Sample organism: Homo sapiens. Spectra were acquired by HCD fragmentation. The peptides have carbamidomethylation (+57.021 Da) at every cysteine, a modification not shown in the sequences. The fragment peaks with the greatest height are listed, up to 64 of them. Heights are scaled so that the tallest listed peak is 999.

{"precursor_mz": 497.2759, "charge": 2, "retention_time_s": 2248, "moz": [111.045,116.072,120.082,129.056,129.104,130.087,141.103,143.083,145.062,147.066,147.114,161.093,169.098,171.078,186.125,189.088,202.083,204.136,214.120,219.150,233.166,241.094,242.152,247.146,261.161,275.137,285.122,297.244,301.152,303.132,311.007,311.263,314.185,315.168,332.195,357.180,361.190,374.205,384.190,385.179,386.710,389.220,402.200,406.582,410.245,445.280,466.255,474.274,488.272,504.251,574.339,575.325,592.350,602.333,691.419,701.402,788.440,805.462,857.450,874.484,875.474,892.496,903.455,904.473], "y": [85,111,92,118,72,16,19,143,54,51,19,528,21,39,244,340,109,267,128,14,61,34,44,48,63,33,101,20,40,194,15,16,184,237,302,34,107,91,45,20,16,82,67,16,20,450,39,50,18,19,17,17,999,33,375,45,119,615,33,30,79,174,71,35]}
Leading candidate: TSNVFLQGK
Reliability: near certain
Modifications: none
Error: +8.2 ppm
Protein: Mitochondrial genome maintenance exonuclease 1 (MGME1, Q9BQP7)
Position in protein: 169-177
Species: Homo sapiens
Precursor neutral mass: 992.537 Da
Residues the ladder does not order: none
Annotated peaks:
  147.11 y1
  204.14 y2
  332.20 y3
  445.28 y4
  592.35 y5
  691.42 y6
  805.46 y7
  892.50 y8
  189.09 b2
  303.13 b3
  402.20 b4
  129.10 y1-H2O
  130.09 y1-NH3
  186.13 y2-H2O
  314.19 y3-H2O
  315.17 y3-NH3
  575.33 y5-NH3
  788.44 y7-NH3
  874.48 y8-H2O
  875.47 y8-NH3
  171.08 b2-H2O
  285.12 b3-H2O
  384.19 b4-H2O
  385.18 b4-NH3
  161.09 a2
  275.14 a3
  374.21 a4
  488.27 p-H2O++
  202.08 int(SN)
  214.12 int(NV)
  219.15 int(VF-CO)
  233.17 int(FL-CO)
  242.15 int(LQ)
  247.15 int(VF)
  261.16 int(FL)
  301.15 int(SNV)
  361.19 int(NVF)
  389.22 int(FLQ)
  474.27 int(NVFL)
  120.08 immonium F